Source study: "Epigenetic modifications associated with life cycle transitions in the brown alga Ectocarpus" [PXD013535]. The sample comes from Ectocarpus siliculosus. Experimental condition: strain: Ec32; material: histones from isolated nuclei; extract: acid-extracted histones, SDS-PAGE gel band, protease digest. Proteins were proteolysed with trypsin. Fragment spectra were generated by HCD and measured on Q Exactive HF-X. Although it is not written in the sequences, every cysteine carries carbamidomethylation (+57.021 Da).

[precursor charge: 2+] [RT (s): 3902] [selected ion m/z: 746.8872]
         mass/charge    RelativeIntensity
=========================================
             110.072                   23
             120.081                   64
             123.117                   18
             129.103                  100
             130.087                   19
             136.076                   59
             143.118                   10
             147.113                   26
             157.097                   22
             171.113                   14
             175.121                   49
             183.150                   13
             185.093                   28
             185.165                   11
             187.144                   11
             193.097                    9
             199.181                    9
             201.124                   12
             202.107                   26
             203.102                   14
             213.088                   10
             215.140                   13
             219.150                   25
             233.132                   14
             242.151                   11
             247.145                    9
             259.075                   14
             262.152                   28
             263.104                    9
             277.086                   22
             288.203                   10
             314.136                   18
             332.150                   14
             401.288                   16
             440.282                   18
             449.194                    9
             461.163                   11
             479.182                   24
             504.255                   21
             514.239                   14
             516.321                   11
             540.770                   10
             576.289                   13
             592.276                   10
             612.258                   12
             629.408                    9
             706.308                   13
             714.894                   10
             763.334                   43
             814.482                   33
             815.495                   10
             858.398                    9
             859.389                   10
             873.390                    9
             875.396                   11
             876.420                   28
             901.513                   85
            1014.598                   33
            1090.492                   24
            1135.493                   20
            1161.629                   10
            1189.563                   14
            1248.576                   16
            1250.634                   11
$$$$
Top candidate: TTEM[Oxidation]ISGQLDLLR (prob. 99%)
Mods: oxidation on M4
Calculated mass: 1491.7603 Da
Error: -0.3 ppm
Intensity explained: 30%
Cleavages seen: 10 of 12
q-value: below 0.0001
Protein: proteasome endopeptidase complex (Esi_0232_0007, D7FSE0)
Location: 121-133
Taxon: Ectocarpus siliculosus
Measured neutral mass: 1491.760 Da
Annotated peaks:
m/z 175.121: y1
m/z 185.093: b2-H2O
m/z 203.102: b2
m/z 288.203: y2
m/z 314.136: b3-H2O
m/z 332.150: b3
m/z 401.288: y3
m/z 461.163: b4-H2O
m/z 479.182: b4
m/z 516.321: y4
m/z 592.276: b5
m/z 629.408: y5
m/z 714.894: parent-CH4SO++
m/z 814.482: y7
m/z 901.513: y8
m/z 1014.598: y9
m/z 1161.629: y10